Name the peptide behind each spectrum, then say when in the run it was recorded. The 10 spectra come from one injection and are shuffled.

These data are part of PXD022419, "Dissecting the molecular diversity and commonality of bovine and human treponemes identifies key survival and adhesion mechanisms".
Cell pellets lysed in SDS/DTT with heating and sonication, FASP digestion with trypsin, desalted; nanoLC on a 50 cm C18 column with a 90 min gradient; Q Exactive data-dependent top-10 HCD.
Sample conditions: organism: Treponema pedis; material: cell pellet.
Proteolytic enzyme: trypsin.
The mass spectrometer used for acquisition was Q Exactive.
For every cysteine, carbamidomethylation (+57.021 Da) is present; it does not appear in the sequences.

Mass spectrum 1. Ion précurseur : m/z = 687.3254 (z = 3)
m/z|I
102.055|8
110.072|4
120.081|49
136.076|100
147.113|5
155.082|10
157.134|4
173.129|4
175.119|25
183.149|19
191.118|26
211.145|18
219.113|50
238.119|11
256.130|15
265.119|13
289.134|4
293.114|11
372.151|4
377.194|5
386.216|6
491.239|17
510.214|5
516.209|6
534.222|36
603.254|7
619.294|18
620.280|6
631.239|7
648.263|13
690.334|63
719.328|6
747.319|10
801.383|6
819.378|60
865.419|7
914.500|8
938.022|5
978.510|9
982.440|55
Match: FALPGTYDNVYEAQNAMR
Assignment confidence: high, 99%
Ion assignments: 102.055 is immonium E, 120.081 is immonium F, 136.076 is immonium Y, 155.082 is int(PG), 175.119 is y1, 183.149 is int(LP-CO), 191.118 is a2, 211.145 is int(LP), 219.113 is b2, 238.119 is int(PGT-H2O), 256.130 is int(PGT), 265.119 is int(TY), 289.134 is y2-NH3, 293.114 is int(YE), 377.194 is y3, 491.239 is y4, 534.222 is int(PGTYD), 619.294 is y5, 648.263 is int(PGTYDN), 690.334 is y6, 819.378 is y7, 865.419 is b8, 982.440 is y8
Eluted at 55.3 min

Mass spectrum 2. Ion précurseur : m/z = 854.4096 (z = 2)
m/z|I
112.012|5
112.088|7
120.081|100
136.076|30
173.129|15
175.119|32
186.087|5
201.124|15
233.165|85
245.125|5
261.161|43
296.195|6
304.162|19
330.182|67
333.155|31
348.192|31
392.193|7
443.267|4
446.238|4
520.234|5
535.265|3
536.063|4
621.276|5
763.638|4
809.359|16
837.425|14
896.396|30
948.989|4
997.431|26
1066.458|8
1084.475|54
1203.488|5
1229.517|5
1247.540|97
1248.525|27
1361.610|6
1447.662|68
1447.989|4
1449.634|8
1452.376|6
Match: FISIYSTSSTTSEER
Assignment confidence: high, 99%
Ion assignments: 112.088 is immonium R-NH3, 120.081 is immonium F, 136.076 is immonium Y, 173.129 is int(IS-CO), 175.119 is y1, 201.124 is int(IS), 233.165 is a2, 261.161 is b2, 304.162 is y2, 330.182 is b3-H2O, 348.192 is b3, 443.267 is b4-H2O, 520.234 is y4, 621.276 is y5, 809.359 is y7, 896.396 is y8, 997.431 is y9, 1066.458 is y10-H2O, 1084.475 is y10, 1229.517 is y11-H2O, 1247.540 is y11, 1447.662 is y13
Eluted at 40.8 min

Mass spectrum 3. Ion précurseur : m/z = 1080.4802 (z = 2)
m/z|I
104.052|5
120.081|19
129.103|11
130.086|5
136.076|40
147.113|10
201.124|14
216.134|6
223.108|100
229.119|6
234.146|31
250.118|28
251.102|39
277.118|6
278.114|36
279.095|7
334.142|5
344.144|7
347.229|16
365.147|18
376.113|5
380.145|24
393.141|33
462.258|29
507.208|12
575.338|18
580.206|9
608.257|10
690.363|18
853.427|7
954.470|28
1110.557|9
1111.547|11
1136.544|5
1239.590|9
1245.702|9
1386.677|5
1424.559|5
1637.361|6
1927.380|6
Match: SYNYDMFEGVTYDIDISK
Assignment confidence: high, 99%
Ion assignments: 104.052 is immonium M, 120.081 is immonium F, 129.103 is y1-H2O, 130.086 is y1-NH3, 136.076 is immonium Y, 147.113 is y1, 201.124 is int(VT), 216.134 is y2-H2O, 223.108 is a2, 229.119 is int(DI), 234.146 is y2, 250.118 is int(YN-CO), 251.102 is b2, 277.118 is int(FE), 278.114 is int(YN), 279.095 is int(YD), 344.144 is int(DID), 347.229 is y3, 365.147 is b3, 380.145 is int(TYD), 393.141 is int(NYD), 462.258 is y4, 507.208 is int(YDID), 575.338 is y5, 690.363 is y6, 853.427 is y7, 954.470 is y8, 1110.557 is y10, 1239.590 is y11, 1386.677 is y12
Eluted at 65.3 min

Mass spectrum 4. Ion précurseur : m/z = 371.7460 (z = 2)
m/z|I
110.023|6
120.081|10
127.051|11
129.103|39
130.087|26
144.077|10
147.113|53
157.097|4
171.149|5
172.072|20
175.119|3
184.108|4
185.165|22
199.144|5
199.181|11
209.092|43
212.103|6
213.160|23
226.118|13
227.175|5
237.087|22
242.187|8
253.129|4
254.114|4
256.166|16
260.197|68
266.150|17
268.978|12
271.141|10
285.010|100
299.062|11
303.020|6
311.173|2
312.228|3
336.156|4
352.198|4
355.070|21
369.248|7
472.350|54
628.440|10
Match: NGVVILK
Assignment confidence: high, 99%
Ion assignments: 129.103 is y1-H2O, 130.087 is y1-NH3, 144.077 is a2, 147.113 is y1, 172.072 is b2, 242.187 is y2-H2O, 253.129 is b3-H2O, 254.114 is b3-NH3, 256.166 is int(GVV), 260.197 is y2, 271.141 is b3, 312.228 is int(VVI), 352.198 is b4-H2O, 369.248 is int(GVVI), 472.350 is y4, 628.440 is y6
Eluted at 30.2 min

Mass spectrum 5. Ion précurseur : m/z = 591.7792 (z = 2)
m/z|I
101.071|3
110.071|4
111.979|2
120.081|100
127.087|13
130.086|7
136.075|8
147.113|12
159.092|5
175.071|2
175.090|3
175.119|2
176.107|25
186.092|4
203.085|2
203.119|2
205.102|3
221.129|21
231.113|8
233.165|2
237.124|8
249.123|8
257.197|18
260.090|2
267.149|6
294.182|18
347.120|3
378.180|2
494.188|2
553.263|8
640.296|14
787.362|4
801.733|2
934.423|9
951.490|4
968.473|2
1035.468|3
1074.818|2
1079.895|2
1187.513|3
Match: FTFFSSGDFK
Assignment confidence: high, 99%
Ion assignments: 120.081 is immonium F, 130.086 is y1-NH3, 147.113 is y1, 175.071 is int(SS), 221.129 is a2, 231.113 is b2-H2O, 249.123 is b2, 260.090 is int(SGD), 294.182 is y2, 347.120 is int(SSGD), 378.180 is b3-H2O, 553.263 is y5, 640.296 is y6, 787.362 is y7, 934.423 is y8, 1035.468 is y9
Eluted at 54.6 min

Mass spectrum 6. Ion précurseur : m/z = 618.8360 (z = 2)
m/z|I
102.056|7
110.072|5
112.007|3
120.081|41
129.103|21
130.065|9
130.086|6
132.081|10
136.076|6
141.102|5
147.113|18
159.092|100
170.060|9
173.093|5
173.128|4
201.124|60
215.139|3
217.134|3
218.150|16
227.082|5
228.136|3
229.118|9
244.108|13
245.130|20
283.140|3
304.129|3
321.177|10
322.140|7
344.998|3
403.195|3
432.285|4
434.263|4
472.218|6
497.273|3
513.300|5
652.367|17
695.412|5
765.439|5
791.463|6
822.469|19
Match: DIWGIGYTIAK
Assignment confidence: high, 99%
Ion assignments: 129.103 is y1-H2O, 130.086 is y1-NH3, 136.076 is immonium Y, 147.113 is y1, 159.092 is immonium W, 201.124 is a2, 215.139 is int(TI), 218.150 is y2, 228.136 is int(GIG), 229.118 is b2, 244.108 is int(WG), 304.129 is int(GYT-H2O), 322.140 is int(GYT), 432.285 is y4, 472.218 is b4, 652.367 is y6, 765.439 is y7, 822.469 is y8
Eluted at 61.7 min

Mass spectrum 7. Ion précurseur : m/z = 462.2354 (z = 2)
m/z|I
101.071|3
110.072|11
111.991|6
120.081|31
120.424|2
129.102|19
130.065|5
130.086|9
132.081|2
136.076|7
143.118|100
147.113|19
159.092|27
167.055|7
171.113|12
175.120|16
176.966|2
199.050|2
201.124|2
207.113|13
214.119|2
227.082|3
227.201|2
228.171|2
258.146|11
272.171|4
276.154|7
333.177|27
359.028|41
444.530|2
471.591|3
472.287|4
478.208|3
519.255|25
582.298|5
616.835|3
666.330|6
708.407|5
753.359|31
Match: GISFWGEK
Assignment confidence: high, 99%
Ion assignments: 120.081 is immonium F, 129.102 is y1-H2O, 130.086 is y1-NH3, 143.118 is a2, 147.113 is y1, 159.092 is immonium W, 171.113 is b2, 201.124 is int(IS), 258.146 is b3, 276.154 is y2, 333.177 is y3, 478.208 is int(SFWG), 519.255 is y4, 666.330 is y5, 753.359 is y6
Eluted at 43.9 min

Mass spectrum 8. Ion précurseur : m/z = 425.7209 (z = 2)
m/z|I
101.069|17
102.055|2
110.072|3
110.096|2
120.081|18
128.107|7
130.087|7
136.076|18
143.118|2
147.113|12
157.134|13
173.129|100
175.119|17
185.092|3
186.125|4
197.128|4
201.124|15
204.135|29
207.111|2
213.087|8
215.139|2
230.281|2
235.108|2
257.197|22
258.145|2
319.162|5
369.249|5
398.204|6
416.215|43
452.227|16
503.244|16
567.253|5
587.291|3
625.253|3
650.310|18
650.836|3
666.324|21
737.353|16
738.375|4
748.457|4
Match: ISFSPDGK
Assignment confidence: high, 99%
Ion assignments: 120.081 is immonium F, 130.087 is y1-NH3, 147.113 is y1, 173.129 is a2, 185.092 is int(SP), 186.125 is y2-H2O, 201.124 is b2, 204.135 is y2, 207.111 is int(SF-CO), 213.087 is int(PD), 235.108 is int(SF), 319.162 is y3, 398.204 is y4-H2O, 416.215 is y4, 503.244 is y5, 650.310 is y6, 737.353 is y7
Eluted at 26.0 min

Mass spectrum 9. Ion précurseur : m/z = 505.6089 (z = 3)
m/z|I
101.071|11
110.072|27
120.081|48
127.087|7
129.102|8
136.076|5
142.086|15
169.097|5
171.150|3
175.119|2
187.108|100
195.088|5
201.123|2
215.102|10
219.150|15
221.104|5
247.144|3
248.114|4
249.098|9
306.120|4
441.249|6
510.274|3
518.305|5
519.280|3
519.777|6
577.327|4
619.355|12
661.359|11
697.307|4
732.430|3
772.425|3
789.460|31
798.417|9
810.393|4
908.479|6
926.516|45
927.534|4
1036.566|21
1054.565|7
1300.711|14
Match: DVFVQHGLTTNRK
Assignment confidence: high, 99%
Ion assignments: 101.071 is immonium Q, 110.072 is immonium H, 120.081 is immonium F, 129.102 is y1-H2O, 187.108 is a2, 195.088 is int(HG), 215.102 is b2, 219.150 is int(VF-CO), 247.144 is int(VF), 518.305 is y4, 519.280 is y9-NH3 2+, 577.327 is y10 2+, 619.355 is y5, 732.430 is y6, 772.425 is y7-NH3, 789.460 is y7, 926.516 is y8, 1036.566 is y9-H2O, 1054.565 is y9, 1300.711 is y11
Eluted at 30.2 min

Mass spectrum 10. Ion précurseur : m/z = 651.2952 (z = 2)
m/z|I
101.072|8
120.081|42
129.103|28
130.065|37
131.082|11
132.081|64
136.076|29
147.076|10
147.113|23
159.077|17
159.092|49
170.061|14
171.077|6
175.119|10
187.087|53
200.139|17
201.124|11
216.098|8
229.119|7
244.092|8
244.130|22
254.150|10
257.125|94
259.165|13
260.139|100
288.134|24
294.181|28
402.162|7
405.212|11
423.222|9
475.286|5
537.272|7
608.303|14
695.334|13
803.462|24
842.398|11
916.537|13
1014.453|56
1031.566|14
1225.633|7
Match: TWGDFSANEFK
Assignment confidence: high, 99%
Ion assignments: 120.081 is immonium F, 129.103 is y1-H2O, 131.082 is int(SA-CO), 147.113 is y1, 159.077 is int(SA), 159.092 is immonium W, 216.098 is int(NE-CO), 244.092 is int(NE), 260.139 is a2, 288.134 is b2, 294.181 is y2, 402.162 is int(SANE), 405.212 is y3-H2O, 423.222 is y3, 537.272 is y4, 608.303 is y5, 695.334 is y6, 842.398 is y7, 1014.453 is y9
Eluted at 49.4 min